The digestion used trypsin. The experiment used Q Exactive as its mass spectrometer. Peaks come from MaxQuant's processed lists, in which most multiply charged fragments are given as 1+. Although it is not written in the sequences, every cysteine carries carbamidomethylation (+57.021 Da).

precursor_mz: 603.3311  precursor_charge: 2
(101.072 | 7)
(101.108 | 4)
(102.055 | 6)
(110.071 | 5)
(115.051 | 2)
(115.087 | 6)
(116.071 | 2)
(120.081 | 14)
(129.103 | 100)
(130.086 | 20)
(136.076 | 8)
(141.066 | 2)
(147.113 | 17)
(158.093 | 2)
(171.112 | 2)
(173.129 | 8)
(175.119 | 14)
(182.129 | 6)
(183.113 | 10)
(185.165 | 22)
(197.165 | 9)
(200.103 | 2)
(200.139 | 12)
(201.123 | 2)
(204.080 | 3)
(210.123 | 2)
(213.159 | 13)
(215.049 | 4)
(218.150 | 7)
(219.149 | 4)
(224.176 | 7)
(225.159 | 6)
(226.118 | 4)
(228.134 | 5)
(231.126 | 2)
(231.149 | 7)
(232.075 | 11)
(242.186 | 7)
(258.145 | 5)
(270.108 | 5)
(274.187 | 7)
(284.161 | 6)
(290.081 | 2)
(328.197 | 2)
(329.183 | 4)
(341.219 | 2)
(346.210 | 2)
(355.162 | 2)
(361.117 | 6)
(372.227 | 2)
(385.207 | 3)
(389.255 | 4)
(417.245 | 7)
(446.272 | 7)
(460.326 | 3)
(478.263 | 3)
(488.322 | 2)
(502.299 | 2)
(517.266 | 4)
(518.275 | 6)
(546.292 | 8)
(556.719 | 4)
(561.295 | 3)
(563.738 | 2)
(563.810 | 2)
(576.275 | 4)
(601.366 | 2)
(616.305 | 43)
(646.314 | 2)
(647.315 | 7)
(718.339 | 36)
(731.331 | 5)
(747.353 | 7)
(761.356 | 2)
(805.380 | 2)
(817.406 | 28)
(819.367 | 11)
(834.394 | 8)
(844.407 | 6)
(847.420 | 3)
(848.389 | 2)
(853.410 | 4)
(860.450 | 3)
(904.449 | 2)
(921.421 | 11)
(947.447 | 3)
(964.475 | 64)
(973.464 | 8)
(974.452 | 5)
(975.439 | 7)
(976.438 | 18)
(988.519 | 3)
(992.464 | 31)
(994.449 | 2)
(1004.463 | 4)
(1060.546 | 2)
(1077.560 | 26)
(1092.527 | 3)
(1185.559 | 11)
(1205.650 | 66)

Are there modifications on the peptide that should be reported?
No, none.

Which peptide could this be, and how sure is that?
KLFVGDEAQAK
Confidence: 0.99

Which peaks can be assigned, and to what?
mz,ion
101.072,Q immonium
101.108,a1
102.055,E immonium
120.081,F immonium
129.103,y1-H2O
130.086,y1-NH3
147.113,y1
200.139,y2-H2O
201.123,y2-NH3
218.150,y2
224.176,b2-H2O
225.159,b2-NH3
242.186,b2
328.197,y3-H2O
329.183,y3-NH3
346.210,y3
372.227,b3-NH3
389.255,b3
417.245,y4
460.326,a4
488.322,b4
546.292,y5
718.339,y7
817.406,y8
860.450,b8
947.447,y9-NH3
964.475,y9
988.519,b9
1060.546,y10-NH3
1077.560,y10
1205.650,precursor

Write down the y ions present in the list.
y1, y2, y3, y4, y5, y7, y8, y9 and y10.

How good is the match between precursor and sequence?
The theoretical value, m/z 603.3299, yields a relative error of +2.0 ppm.

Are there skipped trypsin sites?
The chain stayed uncut after K1, which makes 1.

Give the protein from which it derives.
Actin A (P12432), residues 52 to 62.